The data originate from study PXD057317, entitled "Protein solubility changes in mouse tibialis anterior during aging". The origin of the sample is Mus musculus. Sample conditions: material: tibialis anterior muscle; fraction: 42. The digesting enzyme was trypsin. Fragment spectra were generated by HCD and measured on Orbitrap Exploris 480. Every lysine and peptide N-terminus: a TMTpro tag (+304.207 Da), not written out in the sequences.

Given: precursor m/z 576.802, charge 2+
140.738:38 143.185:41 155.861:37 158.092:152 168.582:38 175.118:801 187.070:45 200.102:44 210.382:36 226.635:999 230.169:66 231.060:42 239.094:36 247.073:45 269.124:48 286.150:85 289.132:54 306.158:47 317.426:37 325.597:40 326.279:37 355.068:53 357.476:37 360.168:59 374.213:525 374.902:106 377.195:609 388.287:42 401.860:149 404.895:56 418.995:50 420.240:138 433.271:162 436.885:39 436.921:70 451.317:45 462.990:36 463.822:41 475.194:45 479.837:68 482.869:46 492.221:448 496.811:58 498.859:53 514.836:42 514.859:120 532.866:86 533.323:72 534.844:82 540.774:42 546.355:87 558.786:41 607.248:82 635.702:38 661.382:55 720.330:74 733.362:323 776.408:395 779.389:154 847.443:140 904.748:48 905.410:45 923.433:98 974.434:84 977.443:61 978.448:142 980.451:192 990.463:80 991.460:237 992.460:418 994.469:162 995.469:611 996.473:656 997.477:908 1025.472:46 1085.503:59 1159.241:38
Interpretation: QIDDAMR (0.99)
Molecular formula: C41[13C]7H82N12[15N]2O16S
Organism: Mus musculus
Measured neutral mass: 1151.589 Da
Residues whose order the peaks leave open: none
Peak identities: 175.118 -> y1 | 377.195 -> y3 | 492.221 -> y4 | 776.408 -> b4 | 433.271 -> b1 | 158.092 -> y1-NH3 | 847.443 -> b5 | 546.355 -> b2 | 607.248 -> y5 | 720.330 -> y6 | 360.168 -> y3-NH3 | 661.382 -> b3 | 289.132 -> y2-NH3 | 306.158 -> y2 | 475.194 -> y4-NH3